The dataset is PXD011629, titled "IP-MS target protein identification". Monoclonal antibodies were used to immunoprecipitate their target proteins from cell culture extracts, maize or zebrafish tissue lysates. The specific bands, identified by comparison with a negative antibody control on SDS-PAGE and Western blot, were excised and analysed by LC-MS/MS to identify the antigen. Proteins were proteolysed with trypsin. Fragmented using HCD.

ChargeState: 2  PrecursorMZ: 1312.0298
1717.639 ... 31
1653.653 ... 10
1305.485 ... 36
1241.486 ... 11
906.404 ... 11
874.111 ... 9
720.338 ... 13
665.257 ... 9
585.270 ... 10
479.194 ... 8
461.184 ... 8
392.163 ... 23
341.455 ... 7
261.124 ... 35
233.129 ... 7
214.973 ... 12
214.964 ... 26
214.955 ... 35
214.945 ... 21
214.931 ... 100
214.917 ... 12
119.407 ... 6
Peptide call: GEPYMSIQPAEDPDDYDDGFSM[Oxidation]K
Estimated probability: 60%
Also possible: -
Explained peaks: internal-PYM = 392.163 | internal-PYMS = 479.194 | y(5) = 585.270 | b(6) = 665.257 | internal-PYMSIQ = 720.338 | b(8) = 906.404 | y(11)-CH4SO = 1241.486 | y(11) = 1305.485 | y(15)-CH4SO = 1653.653 | y(15) = 1717.639